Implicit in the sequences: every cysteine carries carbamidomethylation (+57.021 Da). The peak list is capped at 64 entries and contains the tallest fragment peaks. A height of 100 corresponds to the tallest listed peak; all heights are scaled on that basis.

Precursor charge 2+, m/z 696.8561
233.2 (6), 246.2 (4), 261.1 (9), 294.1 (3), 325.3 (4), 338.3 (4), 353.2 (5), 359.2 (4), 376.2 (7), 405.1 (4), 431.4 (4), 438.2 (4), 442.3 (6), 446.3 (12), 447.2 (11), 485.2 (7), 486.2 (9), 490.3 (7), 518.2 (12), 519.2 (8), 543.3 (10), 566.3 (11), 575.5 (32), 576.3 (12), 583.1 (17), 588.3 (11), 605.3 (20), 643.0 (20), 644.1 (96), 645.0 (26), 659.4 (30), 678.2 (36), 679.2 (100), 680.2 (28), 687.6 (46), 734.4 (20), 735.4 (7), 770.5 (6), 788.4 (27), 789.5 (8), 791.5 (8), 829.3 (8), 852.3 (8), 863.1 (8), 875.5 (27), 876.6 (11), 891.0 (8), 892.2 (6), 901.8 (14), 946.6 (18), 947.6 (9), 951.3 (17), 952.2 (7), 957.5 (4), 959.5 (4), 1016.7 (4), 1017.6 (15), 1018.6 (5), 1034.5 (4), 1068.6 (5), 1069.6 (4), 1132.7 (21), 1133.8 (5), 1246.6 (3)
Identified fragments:
a2	233.2
y2	246.2
b2	261.1
b3	376.2
y4	446.3
b4	447.2
a5	490.3
b5	518.2
b6	605.3
p-H2O++	687.6
y7-H2O	770.5
y7	788.4
y7 iso1	789.5
y8	875.5
y8 iso1	876.6
y9	946.6
y10	1017.6
y10 iso1	1018.6
b10	1034.5
y11	1132.7
y11 iso1	1133.8
b12	1246.6
Candidates, best first:
#1 M(+15.99)LDAASS(+27.99)QVSIVK, 0.85
Elemental formula: C58H101N15O22S
Calculated mass: 1391.6966 Da
Intensity explained: 31%
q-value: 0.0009
Taxon: Saccharomyces cerevisiae
Stretches of unproven order: M1-L2, S7-V9

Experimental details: The sample is from Saccharomyces cerevisiae. The sample: material: Snf2-GFP affinity purification; extract: GFP nanobody pull-down, in-gel trypsin digest. Digestion was done with trypsin. Instrument: Orbitrap Fusion. Low-resolution MS/MS; allow 0.5 m/z on fragment masses.